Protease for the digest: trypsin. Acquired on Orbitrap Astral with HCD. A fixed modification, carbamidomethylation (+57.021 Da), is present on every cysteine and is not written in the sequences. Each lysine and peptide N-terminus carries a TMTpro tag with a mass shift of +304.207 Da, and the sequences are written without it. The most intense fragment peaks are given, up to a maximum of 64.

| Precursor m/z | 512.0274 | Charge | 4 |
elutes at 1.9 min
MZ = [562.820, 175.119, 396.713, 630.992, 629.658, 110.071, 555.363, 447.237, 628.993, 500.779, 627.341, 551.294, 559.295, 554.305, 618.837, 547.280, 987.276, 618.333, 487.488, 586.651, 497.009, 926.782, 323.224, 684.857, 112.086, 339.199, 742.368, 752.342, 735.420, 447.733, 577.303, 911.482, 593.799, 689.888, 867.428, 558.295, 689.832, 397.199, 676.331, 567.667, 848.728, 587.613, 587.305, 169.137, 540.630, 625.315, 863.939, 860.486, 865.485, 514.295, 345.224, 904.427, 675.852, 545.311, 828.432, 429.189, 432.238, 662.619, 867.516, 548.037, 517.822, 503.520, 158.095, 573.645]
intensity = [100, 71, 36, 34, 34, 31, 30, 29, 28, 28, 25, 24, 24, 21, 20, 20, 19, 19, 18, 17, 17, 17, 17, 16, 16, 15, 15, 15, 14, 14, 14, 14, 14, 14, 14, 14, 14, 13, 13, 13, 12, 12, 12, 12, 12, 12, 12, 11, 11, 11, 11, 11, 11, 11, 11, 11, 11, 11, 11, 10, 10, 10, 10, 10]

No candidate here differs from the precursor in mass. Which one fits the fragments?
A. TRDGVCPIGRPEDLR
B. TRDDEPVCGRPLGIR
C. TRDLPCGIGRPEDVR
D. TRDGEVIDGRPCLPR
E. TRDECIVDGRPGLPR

B: TRDDEPVCGRPLGIR.

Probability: 0.99
Peak labels: y1 = 175.119; y3 = 345.224; y5 = 555.363; y9^2+ = 514.295; y10^2+ = 562.820; y11^2+ = 627.341; y12^2+ = 684.857; y13^2+ = 742.368; y14^3+ = 547.280; b3^2+ = 339.199; b4^2+ = 396.713; b7^2+ = 559.295; y1-NH3 = 158.095; y8-NH3 = 911.482; y10-NH3^2+ = 554.305; y11-H2O^2+ = 618.333; y12-H2O^2+ = 675.852; b5-NH3 = 904.427; Imm-R-NH3 = 112.086; y11-H2O^2+ isotope = 618.837